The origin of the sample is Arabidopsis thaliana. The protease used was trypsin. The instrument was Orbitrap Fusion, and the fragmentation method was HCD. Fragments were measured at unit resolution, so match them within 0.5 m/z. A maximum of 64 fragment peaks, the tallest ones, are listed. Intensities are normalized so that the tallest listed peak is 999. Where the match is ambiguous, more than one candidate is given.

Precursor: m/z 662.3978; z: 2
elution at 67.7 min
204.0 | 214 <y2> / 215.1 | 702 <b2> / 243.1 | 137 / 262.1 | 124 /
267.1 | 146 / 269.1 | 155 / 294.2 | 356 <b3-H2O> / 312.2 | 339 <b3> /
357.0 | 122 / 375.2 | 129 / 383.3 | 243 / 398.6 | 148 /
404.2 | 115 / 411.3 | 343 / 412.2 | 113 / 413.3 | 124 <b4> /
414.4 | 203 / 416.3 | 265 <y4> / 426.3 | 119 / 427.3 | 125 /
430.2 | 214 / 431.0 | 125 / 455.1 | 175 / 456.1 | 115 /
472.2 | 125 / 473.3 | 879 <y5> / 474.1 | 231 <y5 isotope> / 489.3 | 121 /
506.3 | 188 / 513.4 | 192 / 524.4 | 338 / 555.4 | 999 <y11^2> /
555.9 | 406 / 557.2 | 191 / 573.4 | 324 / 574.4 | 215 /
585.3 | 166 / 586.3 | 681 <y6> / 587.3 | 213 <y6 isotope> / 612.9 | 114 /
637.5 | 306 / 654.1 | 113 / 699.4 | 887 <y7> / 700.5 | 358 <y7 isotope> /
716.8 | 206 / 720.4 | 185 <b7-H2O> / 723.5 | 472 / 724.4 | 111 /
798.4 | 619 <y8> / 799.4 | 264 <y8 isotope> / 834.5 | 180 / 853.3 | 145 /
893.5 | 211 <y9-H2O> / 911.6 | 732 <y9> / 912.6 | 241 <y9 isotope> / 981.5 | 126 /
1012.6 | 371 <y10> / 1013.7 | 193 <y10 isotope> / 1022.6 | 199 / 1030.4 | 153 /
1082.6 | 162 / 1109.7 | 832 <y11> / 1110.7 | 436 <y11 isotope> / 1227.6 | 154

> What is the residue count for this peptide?
Residue count: 13.

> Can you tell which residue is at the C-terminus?
Residue: lysine (K).

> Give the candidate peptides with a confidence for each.
- TLPTLVILGPDGK (prob. 99%)

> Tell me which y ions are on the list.
y2, y4, y5, y6, y7, y8, y9, y10 and y11.

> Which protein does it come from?
Probable nucleoredoxin 1 (At1g60420, O80763), residues 283 to 295 (shared; other genes: 3).

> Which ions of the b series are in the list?
b2, b3 and b4.